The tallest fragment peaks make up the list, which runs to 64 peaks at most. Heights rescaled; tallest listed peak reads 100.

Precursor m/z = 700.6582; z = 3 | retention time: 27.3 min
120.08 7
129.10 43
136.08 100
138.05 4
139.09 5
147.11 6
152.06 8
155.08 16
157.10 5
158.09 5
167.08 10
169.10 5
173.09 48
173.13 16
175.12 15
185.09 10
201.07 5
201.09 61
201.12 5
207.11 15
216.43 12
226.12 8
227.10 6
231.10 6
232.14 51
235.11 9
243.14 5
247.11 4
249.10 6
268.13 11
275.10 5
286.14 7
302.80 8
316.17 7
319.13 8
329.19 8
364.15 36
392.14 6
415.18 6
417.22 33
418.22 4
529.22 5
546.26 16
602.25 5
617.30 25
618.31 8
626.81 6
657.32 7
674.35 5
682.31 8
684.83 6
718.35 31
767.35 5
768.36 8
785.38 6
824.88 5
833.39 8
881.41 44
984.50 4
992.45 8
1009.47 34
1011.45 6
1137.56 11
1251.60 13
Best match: AEYAPSTENKQYTAEGQGR (99%)
Formula: C88H134N26O34; Calculated mass: 2098.9556 Da; Explained intensity: 72%; Cleavages seen: 13 of 18; Precursor neutral mass: 2098.953 Da
Ions assigned:
136.08	imm Y
201.09	b2
232.14	y2
173.09	a2
881.41	y8
364.15	b3
1009.47	y9
417.22	y4
718.35	y7
617.30	y6
546.26	y5
207.11	int. YA-CO
175.12	y1
1251.60	y11
268.13	int. PST-H2O
1137.56	y10
185.09	int. PS
167.08	int. PS-H2O
235.11	int. YA
833.39	y15 2+
992.45	y9-NH3
682.31	y12-NH3 2+
657.32	int. PSTENK
286.14	int. PST
415.18	int. PSTE
231.10	int. TE
824.88	y15-NH3 2+
157.10	int. PS-CO
529.22	int. PSTEN
243.14	int. NK
158.09	y1-NH3
169.10	int. AP

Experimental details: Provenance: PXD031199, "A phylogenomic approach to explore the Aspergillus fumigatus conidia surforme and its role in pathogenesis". Experimental condition: material: conidial surface peptides (trypsin shaving); medium: potato dextrose agar. The peptides result from digestion with trypsin. Spectra from Q Exactive HF.